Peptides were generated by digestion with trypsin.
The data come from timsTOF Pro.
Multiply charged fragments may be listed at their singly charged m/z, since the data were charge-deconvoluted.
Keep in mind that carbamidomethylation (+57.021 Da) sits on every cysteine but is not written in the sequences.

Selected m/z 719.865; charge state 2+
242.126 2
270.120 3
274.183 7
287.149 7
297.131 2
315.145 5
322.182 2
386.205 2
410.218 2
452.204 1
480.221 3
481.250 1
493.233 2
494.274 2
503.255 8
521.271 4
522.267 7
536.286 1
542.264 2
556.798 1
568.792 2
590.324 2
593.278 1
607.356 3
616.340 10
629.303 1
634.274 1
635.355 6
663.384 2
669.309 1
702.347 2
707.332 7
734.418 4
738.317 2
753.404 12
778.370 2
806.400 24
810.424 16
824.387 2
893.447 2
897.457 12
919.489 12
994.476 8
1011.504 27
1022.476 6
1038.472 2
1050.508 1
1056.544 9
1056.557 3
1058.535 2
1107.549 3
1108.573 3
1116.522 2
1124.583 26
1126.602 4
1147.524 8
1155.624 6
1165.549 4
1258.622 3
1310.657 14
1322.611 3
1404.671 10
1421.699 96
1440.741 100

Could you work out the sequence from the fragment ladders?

The neutral mass calculated from the precursor m/z 719.865 and charge 2+ is 1437.715 Da.

y series from the C-terminal end, starting value H2O + H+ (19.018):
y2 274.183: +255.165 = maybe R + V; order not shown
y4 503.255: +229.072 = maybe D + N; order not shown
y5 616.340: +113.085 = L/I
y6 753.404: +137.064 = H
y7 810.424: +57.020 = G
y8 897.457: +87.033 = S
y9 1011.504: +114.047 = N
y10 1124.583: +113.079 = L/I
y11 1310.657: +186.074 = W
Mass difference, last y ion to MH+: 128.07 = Q

b fragments, read from the N-terminus, starting with one proton (1.007):
b2 315.145: +314.138 = maybe Q + W; order not shown
b4 542.264: +227.119 = maybe A + R, or L/I + N, or Q + V; order not shown
b5 629.303: +87.039 = S
b ion 1050.508: +421.205 = a gap, not read here
b ion 1165.549: +115.041 = D
Remaining mass between the last b ion and MH+ - H2O: 255.16 = maybe R + V; order not shown

b 1050.508 plus y 503.255 differs from the neutral mass plus two protons by 114.03 = N

Combined: QWLNSGHLND[gap 255.165]. These steps give only the mass of each gap. L is written for L/I.

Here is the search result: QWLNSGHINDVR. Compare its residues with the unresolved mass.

The gap of 255.165 is VR, calculated 255.170.
The peptide's calculated mass is 1437.711 Da.

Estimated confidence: very high, 99%
What each peak is:
274.183 y2
287.149 a2
297.131 b2-H2O
315.145 b2
410.218 b3-H2O
480.221 internal-HIND
503.255 y4
542.264 b4
616.340 y5
629.303 b5
669.309 b6-NH3
753.404 y6
810.424 y7
897.457 y8
994.476 y9-NH3
1011.504 y9
1050.508 b9
1107.549 y10-NH3
1124.583 y10
1147.524 b10-H2O
1165.549 b10
1310.657 y11